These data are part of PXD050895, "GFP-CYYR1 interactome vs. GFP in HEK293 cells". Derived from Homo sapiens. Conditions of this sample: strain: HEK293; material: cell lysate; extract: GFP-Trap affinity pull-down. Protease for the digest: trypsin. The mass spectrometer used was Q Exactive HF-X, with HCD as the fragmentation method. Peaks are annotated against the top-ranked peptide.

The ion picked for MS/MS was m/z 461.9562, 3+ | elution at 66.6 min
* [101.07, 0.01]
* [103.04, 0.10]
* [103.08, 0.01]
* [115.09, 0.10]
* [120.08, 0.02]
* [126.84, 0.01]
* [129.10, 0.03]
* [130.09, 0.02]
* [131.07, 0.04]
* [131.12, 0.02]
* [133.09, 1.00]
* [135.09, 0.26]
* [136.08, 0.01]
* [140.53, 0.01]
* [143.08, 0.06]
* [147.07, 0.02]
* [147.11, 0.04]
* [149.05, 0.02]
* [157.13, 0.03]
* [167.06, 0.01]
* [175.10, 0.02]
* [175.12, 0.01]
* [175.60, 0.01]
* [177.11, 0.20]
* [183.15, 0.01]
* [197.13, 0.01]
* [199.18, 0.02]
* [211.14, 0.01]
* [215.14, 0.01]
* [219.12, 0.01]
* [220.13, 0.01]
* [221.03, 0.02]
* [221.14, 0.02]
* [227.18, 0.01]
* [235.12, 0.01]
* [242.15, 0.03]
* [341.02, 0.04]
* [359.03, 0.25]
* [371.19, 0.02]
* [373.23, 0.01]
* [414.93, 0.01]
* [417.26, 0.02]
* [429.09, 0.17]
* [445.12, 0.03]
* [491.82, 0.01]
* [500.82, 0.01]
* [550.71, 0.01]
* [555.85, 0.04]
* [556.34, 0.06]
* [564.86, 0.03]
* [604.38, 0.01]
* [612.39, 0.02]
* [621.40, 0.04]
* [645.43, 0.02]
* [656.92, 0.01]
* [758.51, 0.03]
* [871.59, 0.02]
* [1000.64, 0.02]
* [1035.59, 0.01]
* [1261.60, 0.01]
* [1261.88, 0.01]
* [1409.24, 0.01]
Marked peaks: 101.07 = Imm-Q; 115.09 = a2; 129.10 = y1-H2O; 130.09 = y1-NH3; 143.08 = b2; 147.11 = y1; 491.82 = y9-H2O(2+); 500.82 = y9(2+); 555.85 = y10-H2O(2+); 556.34 = y10-NH3(2+); 564.86 = y10(2+); 612.39 = y11-H2O(2+); 621.40 = y11(2+); 645.43 = y6; 656.92 = y12(2+); 758.51 = y7; 871.59 = y8; 1000.64 = y9
Shortlist:
- AALQELLSKGLIK, 99%
Modified residues: none | Monoisotopic mass: 1382.8497 Da | Bond coverage: 8 of 12 | Source protein: Small ribosomal subunit protein eS25 (RPS25, P62851) | Location: 86-98 | Organism: Homo sapiens | Stretches of unproven order: S8-I12